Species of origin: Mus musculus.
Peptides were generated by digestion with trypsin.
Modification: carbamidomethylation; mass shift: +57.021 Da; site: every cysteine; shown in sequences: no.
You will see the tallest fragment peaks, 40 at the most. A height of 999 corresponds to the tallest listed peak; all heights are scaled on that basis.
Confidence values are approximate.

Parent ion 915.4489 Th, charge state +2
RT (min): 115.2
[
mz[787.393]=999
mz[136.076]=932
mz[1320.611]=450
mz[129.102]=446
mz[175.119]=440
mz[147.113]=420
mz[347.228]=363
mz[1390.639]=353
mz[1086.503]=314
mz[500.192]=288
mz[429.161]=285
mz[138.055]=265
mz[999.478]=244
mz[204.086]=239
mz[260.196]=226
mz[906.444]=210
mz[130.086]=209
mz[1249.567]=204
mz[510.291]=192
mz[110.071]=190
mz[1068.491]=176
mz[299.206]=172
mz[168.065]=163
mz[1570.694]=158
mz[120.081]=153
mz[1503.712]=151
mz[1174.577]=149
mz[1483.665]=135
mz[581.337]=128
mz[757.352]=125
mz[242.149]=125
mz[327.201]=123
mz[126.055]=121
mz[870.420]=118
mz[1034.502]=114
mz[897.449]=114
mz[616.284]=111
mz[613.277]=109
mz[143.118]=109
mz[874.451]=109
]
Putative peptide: [+27.9949]-IDTRNELESYAYSLK (moderate)
Peak labels:
[
mz[787.393]=999 = y13(2+)
mz[136.076]=932 = imm Y
mz[1320.611]=450 = b11
mz[129.102]=446 = y1-H2O
mz[175.119]=440 = none
mz[147.113]=420 = y1
mz[347.228]=363 = y3
mz[1390.639]=353 = none
mz[1086.503]=314 = b9
mz[500.192]=288 = none
mz[429.161]=285 = none
mz[138.055]=265 = none
mz[999.478]=244 = b8
mz[204.086]=239 = none
mz[260.196]=226 = y2
mz[906.444]=210 = p-H2O(2+)
mz[130.086]=209 = y1-NH3
mz[1249.567]=204 = b10
mz[510.291]=192 = y4
mz[110.071]=190 = none
mz[1068.491]=176 = b9-H2O
mz[299.206]=172 = none
mz[168.065]=163 = none
mz[1570.694]=158 = b13
mz[120.081]=153 = none
mz[1503.712]=151 = none
mz[1174.577]=149 = none
mz[1483.665]=135 = b12
mz[581.337]=128 = none
mz[757.352]=125 = b6
mz[242.149]=125 = none
mz[327.201]=123 = none
mz[126.055]=121 = none
mz[870.420]=118 = b7
mz[1034.502]=114 = none
mz[897.449]=114 = none
mz[616.284]=111 = b10-H2O(2+)
mz[613.277]=109 = none
mz[143.118]=109 = none
mz[874.451]=109 = none
]